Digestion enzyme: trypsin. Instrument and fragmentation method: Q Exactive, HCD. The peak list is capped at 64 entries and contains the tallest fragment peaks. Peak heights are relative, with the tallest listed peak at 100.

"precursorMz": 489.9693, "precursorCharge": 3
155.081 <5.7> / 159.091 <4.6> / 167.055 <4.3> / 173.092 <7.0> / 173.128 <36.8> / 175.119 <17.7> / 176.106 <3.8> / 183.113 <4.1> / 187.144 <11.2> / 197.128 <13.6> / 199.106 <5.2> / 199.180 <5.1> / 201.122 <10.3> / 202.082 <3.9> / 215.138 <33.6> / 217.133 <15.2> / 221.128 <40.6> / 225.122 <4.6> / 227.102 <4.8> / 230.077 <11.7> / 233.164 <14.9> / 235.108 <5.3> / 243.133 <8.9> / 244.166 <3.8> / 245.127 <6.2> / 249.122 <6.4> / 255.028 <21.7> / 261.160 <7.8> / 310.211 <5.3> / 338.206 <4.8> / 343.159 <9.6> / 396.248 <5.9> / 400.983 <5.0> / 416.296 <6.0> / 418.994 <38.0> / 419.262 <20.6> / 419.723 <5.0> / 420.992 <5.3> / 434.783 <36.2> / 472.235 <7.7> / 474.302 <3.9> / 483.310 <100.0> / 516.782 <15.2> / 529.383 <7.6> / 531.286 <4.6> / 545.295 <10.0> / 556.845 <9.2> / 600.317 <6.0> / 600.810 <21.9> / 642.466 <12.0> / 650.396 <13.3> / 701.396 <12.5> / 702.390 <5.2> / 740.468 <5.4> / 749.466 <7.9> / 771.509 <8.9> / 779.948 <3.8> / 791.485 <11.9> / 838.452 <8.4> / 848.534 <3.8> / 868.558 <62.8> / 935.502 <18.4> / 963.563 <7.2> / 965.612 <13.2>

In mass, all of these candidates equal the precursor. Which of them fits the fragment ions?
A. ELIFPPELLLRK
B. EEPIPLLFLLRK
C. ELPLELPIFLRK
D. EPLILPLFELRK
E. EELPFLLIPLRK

Best fit: A

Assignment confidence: confident, 99%
Peaks accounted for: a2 215.138 | b2-H2O 225.122 | b2 243.133 | b3-H2O 338.206 | y3 416.296 | y7 2+ 434.783 | y8-H2O 2+ 474.302 | y8 2+ 483.310 | y4 529.383 | y9 2+ 556.845 | y5 642.466 | y6 771.509 | y7 868.558 | y8 965.612